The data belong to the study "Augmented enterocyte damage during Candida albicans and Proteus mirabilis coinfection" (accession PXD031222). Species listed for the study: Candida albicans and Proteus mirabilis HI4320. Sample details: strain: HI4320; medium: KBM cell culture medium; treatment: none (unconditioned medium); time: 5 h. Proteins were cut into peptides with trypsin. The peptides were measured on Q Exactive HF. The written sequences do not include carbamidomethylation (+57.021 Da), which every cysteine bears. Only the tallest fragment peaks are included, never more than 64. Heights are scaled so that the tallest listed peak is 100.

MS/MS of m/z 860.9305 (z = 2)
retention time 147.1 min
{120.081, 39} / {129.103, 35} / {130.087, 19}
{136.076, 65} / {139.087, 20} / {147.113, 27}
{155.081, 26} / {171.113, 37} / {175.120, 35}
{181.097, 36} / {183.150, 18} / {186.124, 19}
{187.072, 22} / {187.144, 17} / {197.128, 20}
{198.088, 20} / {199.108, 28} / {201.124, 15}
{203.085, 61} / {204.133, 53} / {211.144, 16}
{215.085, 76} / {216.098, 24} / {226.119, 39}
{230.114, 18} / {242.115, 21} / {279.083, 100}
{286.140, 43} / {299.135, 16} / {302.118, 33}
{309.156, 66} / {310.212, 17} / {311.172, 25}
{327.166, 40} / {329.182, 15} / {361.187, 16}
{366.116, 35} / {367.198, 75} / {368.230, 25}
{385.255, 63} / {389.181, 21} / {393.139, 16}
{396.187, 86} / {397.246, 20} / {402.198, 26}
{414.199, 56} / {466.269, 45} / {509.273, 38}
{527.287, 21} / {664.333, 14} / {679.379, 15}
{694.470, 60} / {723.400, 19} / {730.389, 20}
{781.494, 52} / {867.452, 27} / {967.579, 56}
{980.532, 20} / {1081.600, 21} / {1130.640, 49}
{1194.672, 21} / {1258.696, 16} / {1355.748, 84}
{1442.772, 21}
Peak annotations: 175.120 [y1] | 385.255 [y3] | 694.470 [y6] | 781.494 [y7] | 967.579 [y8] | 1130.640 [y9] | 1258.696 [y11] | 1355.748 [y12] | 1442.772 [y13] | 279.083 [b2] | 366.116 [b3] | 368.230 [y3-NH3] | 215.085 [b2-CH4SO] | 302.118 [b3-CH4SO] | 226.119 [PGA internal] | 242.115 [SPG internal] | 310.212 [PVL internal] | 389.181 [PGAY internal] | 397.246 [SPVL internal] | 136.076 [imm(Y)]
ID: MM(ox)SPGAYWSPVLPIR
Probability: 60%
Competing matches: M(ox)MSPGAYWSPVLPIR, 40%
Localization is not certain.
Protein: Cell division protein FtsP (ftsP, B4F2J0)
Organism: Proteus mirabilis
Precursor neutral mass: 1719.846 Da